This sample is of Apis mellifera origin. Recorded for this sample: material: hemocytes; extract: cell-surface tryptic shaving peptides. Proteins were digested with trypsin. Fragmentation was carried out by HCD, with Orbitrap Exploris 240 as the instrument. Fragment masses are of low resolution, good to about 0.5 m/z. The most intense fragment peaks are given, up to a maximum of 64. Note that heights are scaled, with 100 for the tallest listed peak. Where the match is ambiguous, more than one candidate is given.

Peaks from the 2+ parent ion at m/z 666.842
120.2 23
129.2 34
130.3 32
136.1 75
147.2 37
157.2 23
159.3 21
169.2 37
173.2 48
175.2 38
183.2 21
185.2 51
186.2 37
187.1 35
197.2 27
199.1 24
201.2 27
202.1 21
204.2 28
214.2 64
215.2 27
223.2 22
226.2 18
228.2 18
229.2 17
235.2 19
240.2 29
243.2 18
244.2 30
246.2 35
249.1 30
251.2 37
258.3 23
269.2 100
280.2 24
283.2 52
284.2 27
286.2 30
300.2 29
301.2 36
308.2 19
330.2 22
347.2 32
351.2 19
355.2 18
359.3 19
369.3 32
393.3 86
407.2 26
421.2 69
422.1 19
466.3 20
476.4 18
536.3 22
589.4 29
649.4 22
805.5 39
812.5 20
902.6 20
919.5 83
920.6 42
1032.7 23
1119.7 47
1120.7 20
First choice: VNSLNSELEATR
Posterior probability: 0.99
Modifications: none | Chemical formula: C54H93N17O22 | Source protein: Golgin subfamily B member 1 isoform X1 (LOC724634, A0A7M7MX16) | Taxon: Apis mellifera | Residues the ladder does not order: V1-N2, S6-E7, A10-T11
Interpreted peaks:
- y8+, 919.5
- b2+, 214.2
- b3-H2O+, 283.2
- y10+, 1119.7
- y8+ isotope, 920.6
- y7+, 805.5
- y1+, 175.2
- b3+, 301.2
- y3+, 347.2
- y5+, 589.4
- b2-NH3+, 197.2
- y9+, 1032.7
- y2-H2O+, 258.3
- y1-H2O+, 157.2
- y3-NH3+, 330.2
- y10+ isotope, 1120.7
- y4+, 476.4